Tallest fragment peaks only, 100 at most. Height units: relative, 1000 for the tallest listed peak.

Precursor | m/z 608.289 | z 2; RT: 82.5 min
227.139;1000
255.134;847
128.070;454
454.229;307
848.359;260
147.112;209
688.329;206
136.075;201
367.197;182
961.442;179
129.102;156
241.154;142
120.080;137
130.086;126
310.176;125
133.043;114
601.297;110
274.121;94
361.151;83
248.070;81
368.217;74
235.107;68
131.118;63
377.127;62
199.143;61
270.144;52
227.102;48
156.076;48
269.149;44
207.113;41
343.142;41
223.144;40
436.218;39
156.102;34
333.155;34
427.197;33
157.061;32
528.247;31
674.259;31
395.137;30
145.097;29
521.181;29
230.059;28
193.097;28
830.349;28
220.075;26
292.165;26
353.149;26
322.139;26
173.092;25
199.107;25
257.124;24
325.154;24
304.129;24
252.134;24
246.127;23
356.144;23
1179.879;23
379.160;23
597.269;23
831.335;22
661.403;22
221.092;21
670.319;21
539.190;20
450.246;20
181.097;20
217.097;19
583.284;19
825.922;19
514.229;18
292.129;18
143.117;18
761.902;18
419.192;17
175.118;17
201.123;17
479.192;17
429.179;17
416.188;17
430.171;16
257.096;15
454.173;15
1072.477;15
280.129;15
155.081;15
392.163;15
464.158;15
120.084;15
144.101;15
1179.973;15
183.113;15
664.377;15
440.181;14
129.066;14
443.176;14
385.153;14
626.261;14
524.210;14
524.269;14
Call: (+26.02)-VELC(+57.02)SFSGYK (prob. 90%)
Mods: an acetaldehyde adduct on the N-terminus and carbamidomethylation on C4
Calculated mass: 1214.5642 Da
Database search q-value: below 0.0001
Source protein: Large ribosomal subunit protein eL24 (RPL24, P83731)
Taxon: Homo sapiens
Observed mass: 1214.563 Da
Stretches of unproven order: V1-E2
Annotation: y1 (147.112), y2 (310.176), y3 (367.197), y4 (454.229), y5 (601.297), y6 (688.329), y7 (848.359), y8 (961.442), b2 (255.134), b3 (368.217), b4 (528.247), y1-H2O (129.102), y1-NH3 (130.086), y2-H2O (292.165), y4-H2O (436.218), y5-H2O (583.284), y6-H2O (670.319), y7-H2O (830.349), y7-NH3 (831.335), y9-H2O (1072.477), b5-H2O (597.269), a2 (227.139), int(GY-CO) (193.097), int(SF-CO) (207.113), int(SF-H2O) (217.097), int(C(+57.02)S-CO) (220.075), int(GY) (221.092), int(C(+57.02)S-H2O) (230.059), int(SF) (235.107), int(LC(+57.02)-CO) (246.127), int(C(+57.02)S) (248.070), int(LC(+57.02)) (274.121), int(FSG) (292.129), int(SFS-H2O) (304.129), int(SFS) (322.139), int(LC(+57.02)S-H2O) (343.142), int(LC(+57.02)S) (361.151), int(C(+57.02)SF-H2O) (377.127), int(SFSG) (379.160), int(C(+57.02)SF) (395.137), imm. F (120.080), imm. C(cam) (133.043), imm. Y (136.075)

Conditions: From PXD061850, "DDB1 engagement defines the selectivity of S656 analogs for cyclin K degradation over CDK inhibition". In terms of species, the sample is from Homo sapiens. Conditions of this sample: strain: OCI-AML5; material: cells. Protein digestion was performed with trypsin. Recorded with HCD fragmentation (instrument: Q Exactive HF).